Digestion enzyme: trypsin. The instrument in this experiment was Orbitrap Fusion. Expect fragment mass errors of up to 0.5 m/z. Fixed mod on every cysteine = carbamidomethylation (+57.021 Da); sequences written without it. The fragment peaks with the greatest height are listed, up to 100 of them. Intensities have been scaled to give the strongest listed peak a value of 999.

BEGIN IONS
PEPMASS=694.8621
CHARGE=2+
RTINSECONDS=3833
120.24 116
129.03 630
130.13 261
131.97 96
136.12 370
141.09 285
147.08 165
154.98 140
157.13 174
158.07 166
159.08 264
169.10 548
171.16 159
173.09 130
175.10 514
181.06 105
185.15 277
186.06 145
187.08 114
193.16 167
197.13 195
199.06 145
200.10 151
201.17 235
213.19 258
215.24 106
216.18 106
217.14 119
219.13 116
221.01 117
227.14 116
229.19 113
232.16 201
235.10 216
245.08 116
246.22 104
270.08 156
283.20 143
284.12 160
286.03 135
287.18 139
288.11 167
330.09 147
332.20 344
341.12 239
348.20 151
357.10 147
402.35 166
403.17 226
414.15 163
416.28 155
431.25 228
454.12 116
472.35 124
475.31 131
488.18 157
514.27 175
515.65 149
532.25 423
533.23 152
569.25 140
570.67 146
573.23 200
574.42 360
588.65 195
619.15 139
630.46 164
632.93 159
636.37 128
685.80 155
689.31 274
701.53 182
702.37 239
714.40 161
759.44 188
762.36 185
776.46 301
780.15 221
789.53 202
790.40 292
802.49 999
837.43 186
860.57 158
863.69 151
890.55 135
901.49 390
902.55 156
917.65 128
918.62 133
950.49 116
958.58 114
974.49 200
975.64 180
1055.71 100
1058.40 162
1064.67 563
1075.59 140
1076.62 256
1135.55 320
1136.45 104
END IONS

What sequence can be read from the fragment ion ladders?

The neutral mass calculated from the precursor m/z 694.8621 and charge 2+ is 1387.710 Da.

Here is the y series, read from the C-terminus and starting from water plus a proton (19.018):
y1 175.10: +156.08 = R
y2 288.11: +113.01 = L/I
y3 402.35: +114.24 = N
y5 574.42: +172.07 = a gap that may be A + T, or D + G (this step gives no order)
y6 689.31: +114.89 = D
y7 802.49: +113.18 = L/I
y8 901.49: +99.00 = V
y9 1064.67: +163.18 = Y
y10 1135.55: +70.88 = A
From the final y ion to the whole peptide (MH+): 253.17 = a gap that may be P + R (this step gives no order)

b series read N-terminus first; origin at a proton (1.007):
b(n) 157.13: +156.12 = a gap that may be R, or G + V (this step gives no order)
b(n) 488.18: +331.05 = a gap that this step does not resolve

The complement of y 1135.55 lies 97.04 from b 157.13: P

That gives <156.12>PAYVLD<172.07>NLR; these steps do not settle the rest. Each L may be isoleucine.

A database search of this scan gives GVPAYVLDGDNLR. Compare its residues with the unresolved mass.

The gap of 156.12 is GV, calculated 156.090.
The gap of 172.07 is GD, calculated 172.048.
The whole peptide comes to 1387.710 Da, against 1387.710 measured.

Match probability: 99%
Peak labels:
y1 175.10
y2 288.11
y3 402.35
y5 574.42
y6 689.31
y7 802.49
y8 901.49
y9 1064.67
y10 1135.55
b2 157.13
b5 488.18
a2 129.03
precursor-H2O++ 685.80
imm(Y) 136.12
y8 M+1 902.55
y10 M+1 1136.45